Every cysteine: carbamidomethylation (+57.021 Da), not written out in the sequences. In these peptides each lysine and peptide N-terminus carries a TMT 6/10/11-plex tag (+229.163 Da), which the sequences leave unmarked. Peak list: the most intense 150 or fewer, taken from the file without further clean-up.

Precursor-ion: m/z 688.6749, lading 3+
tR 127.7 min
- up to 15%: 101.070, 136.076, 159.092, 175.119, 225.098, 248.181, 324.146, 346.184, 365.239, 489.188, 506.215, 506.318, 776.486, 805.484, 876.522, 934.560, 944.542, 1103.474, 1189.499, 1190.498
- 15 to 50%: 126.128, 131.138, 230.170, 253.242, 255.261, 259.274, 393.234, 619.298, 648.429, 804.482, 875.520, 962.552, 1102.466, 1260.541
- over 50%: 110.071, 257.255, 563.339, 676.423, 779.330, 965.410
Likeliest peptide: YLGLQASHWCLCGNR [0.99]
PTMs: only the fixed ones
Monoisotopic mass: 2063.0032 Da
Share of listed intensity explained: 85%
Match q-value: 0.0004
From protein: WSC domain-containing protein (MGAL_10B067460, A0A8B6EF31)
Protein positions: 103-117
Organism: Mytilus galloprovincialis
Precursor neutral mass: 2063.003 Da
Matched peaks: 175.119 (y1+ +R), 346.184 (y3+ +GN), 506.215 (y4+ +C), 619.298 (y5+ +L), 779.330 (y6+ +C), 965.410 (y7+ +W), 1102.466 (y8+ +H), 1189.499 (y9+ +S), 1260.541 (y10+ +A), 393.234 (b1+ +Y), 506.318 (b2+ +L), 563.339 (b3+ +G), 676.423 (b4+ +L), 804.482 (b5+ +Q), 875.520 (b6+ +A), 962.552 (b7+ +S), 489.188 (y4-NH3+), 944.542 (b7-H2O+), 365.239 (a1+), 648.429 (a4+), 776.486 (a5+), 934.560 (a7+), 225.098 (internal SH), 324.146 (internal HW), 101.070 (Imm-Q), 110.071 (Imm-H), 136.076 (Imm-Y), 159.092 (Imm-W), 230.170 (intact tag), 126.128 (reporter), 131.138 (reporter), 805.484 (b5+ isotope), 876.522 (b6+ isotope), 1103.474 (y8+ isotope), 1190.498 (y9+ isotope)

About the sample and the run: The sample under study is from Mytilus galloprovincialis. Sample conditions: run type: fraction series; material: gills; mixed conditions: control, solvent control (acetone) and TDCPP 10 µg/L at 7 and 28 days; extract: high pH reversed-phase peptide fraction; fraction: fraction 8. Proteolysis: trypsin. Spectra from LTQ Orbitrap Elite.